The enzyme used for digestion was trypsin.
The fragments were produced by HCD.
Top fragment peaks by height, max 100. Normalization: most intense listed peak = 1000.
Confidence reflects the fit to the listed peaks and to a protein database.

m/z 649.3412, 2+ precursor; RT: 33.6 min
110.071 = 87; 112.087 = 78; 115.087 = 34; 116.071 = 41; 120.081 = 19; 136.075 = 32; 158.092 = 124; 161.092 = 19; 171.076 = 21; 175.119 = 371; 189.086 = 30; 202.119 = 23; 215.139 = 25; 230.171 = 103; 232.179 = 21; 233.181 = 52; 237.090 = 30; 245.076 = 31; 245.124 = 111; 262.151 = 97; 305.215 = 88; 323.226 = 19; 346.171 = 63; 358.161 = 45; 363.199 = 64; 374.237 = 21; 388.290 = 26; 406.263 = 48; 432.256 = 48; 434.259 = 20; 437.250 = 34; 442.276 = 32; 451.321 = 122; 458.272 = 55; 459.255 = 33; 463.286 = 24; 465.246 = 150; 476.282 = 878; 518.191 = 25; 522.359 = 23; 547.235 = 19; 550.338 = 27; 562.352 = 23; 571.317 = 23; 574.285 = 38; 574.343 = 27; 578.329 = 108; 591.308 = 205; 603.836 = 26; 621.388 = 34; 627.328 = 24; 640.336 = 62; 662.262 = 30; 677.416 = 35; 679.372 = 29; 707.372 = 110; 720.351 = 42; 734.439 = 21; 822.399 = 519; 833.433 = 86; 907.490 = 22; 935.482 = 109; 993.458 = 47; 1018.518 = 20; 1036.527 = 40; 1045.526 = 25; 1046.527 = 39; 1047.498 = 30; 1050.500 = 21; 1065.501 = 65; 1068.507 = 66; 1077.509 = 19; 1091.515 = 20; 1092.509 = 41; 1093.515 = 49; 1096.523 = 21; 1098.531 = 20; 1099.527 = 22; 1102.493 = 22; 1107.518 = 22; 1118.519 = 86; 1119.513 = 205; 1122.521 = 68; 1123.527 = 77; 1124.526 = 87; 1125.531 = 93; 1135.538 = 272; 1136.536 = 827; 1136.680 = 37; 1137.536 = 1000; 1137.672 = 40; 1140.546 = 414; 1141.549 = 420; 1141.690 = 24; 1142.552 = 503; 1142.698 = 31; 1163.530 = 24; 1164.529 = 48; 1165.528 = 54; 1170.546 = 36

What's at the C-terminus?
R, that is, arginine.

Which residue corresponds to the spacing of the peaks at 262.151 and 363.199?
The spacing of 101.048 matches threonine (T), whose residue mass is 101.048.

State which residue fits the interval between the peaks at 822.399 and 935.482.
Gap of 113.083 observed, consistent with residue mass 113.084 for leucine or isoleucine (L/I).

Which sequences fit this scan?
(tmtpro)-C(cam)LEDLTSR
Probability: 99%

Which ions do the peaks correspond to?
{"175.119": "y1", "262.151": "y2", "363.199": "y3", "476.282": "y4", "591.308": "y5", "720.351": "y6", "833.433": "y7", "465.246": "b1", "578.329": "b2", "707.372": "b3", "822.399": "b4", "935.482": "b5", "1036.527": "b6", "158.092": "y1-NH3", "245.124": "y2-NH3", "346.171": "y3-NH3", "458.272": "y4-H2O", "459.255": "y4-NH3", "574.285": "y5-NH3", "1018.518": "b6-H2O", "437.250": "a1", "550.338": "a2", "679.372": "a3", "907.490": "a5", "640.336": "prec-H2O++", "358.161": "int. LED", "112.087": "immonium R-NH3", "305.215": "intact tag"}

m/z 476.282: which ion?
The annotation at m/z 476.282 is y4, which stands for the last 4 residues (LTSR), charge 1+.

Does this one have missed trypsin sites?
Zero.

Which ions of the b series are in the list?
b1, b2, b3, b4, b5 and b6.

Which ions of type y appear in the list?
y1, y2, y3, y4, y5, y6 and y7.